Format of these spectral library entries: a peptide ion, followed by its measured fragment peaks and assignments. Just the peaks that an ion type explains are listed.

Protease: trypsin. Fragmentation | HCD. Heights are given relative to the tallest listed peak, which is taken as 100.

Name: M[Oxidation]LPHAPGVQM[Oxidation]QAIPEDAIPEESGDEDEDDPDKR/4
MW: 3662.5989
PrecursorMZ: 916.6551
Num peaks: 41
101.071 6 immonium Q
175.119 14 y1
199.108 8 internal PE-CO
227.103 19 internal PE
233.132 19 a2
235.119 7 internal PH
261.126 9 b2
276.101 20 internal QM[Oxidation]
303.214 60 y2
342.129 41 internal PED
347.138 11 internal M[Oxidation]QA
356.144 5 internal PEE
413.167 100 internal PEDA
474.241 10 b9++
475.197 3 internal QM[Oxidation]QA
515.294 61 y4
526.250 54 internal PEDAI
547.760 14 b10++
566.274 21 b5
611.788 17 b11++
612.291 20 b11++ 13C
615.226 6 internal PEESGD
630.321 12 y5
638.797 7 b12-NH3++
647.307 38 b12++
745.341 5 y6
819.420 24 b8
866.842 44 y15++
874.387 10 y7
923.383 3 y16++
947.475 22 b9
1094.511 8 b10
1118.458 8 y9
1129.464 36 y20++
1293.607 6 b12
1294.606 6 b12 13C
1342.690 8 b13-CH4SO
1377.536 8 y12
1406.697 7 b13
1506.578 5 y13
1732.679 52 y15
Estimated confidence: 99%

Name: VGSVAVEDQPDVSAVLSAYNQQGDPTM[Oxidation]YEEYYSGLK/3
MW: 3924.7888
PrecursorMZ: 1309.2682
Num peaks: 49
129.102 9 a2
130.087 22 y1-NH3
136.076 34 immonium Y
143.118 9 internal VA-CO
147.113 27 y1
171.113 25 internal VA
213.087 10 internal PD
226.119 34 b3-H2O
240.135 10 internal SVA-H2O
243.109 27 internal NQ
244.094 9 internal DQ
244.130 22 b3
257.125 10 internal QQ
258.145 9 internal SVA
278.114 12 internal YN
301.115 9 internal QGD
312.156 9 internal PDV
315.167 47 internal GSVA
317.218 38 y3
346.143 10 internal PTM[Oxidation]
371.169 11 internal NQQ
386.240 9 y4-H2O
396.225 47 b5-H2O
404.251 100 y4
414.235 67 b5
470.226 10 internal PDVSA
472.203 9 internal VEDQ
495.294 26 b6-H2O
513.304 47 b6
567.315 82 y5
569.294 22 internal PDVSAV
638.249 11 internal PTM[Oxidation]YE
730.378 54 y6
748.834 23 y12++
757.370 11 b8
767.291 18 internal PTM[Oxidation]YEE
859.422 38 y7
867.418 24 b9-H2O
885.432 58 b9
988.465 40 y8
1097.505 10 b11
1151.530 47 y9
1265.599 9 b13-H2O
1298.562 22 y10
1354.651 11 b14
1432.667 53 y12-CH4SO
1496.665 93 y12
1604.713 24 y14-CH4SO
1668.710 44 y14
Estimated confidence: 90%
Could also be: VGSAVVEDQPDVSAVLSAYNQQGDPTM[Oxidation]YEEYYSGLK (confidence 5%)

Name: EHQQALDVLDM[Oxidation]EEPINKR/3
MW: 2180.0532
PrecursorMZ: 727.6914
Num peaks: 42
110.072 15 immonium H
175.119 28 y1
201.124 19 internal LD-CO
229.119 11 internal LD
239.114 8 a2
249.099 40 b2-H2O
257.125 6 internal QQ
263.070 11 internal DM[Oxidation]
266.125 5 internal HQ
267.109 43 b2
277.086 6 internal M[Oxidation]E
300.156 5 internal ALD
303.214 8 y2
314.201 8 y5++
369.717 8 y6-H2O++
377.157 12 b3-H2O
392.113 7 internal DM[Oxidation]E
395.168 17 b3
417.256 12 y3
505.218 10 b4-H2O
523.226 5 b4
576.252 17 b5-H2O
594.263 11 b5
627.394 100 y5
689.335 7 b6-H2O
707.348 8 b6
738.428 5 y6-H2O
756.436 28 y6
804.365 22 b7-H2O
822.374 27 b7
885.483 24 y7
903.434 10 b8-H2O
921.441 29 b8
968.518 13 y8-CH4SO
1032.517 11 y8
1034.529 6 b9
1083.542 22 y9-CH4SO
1131.537 6 b10-H2O
1147.543 18 y9
1149.557 10 b10
1196.629 12 y10-CH4SO
1260.624 9 y10
Estimated confidence: 99%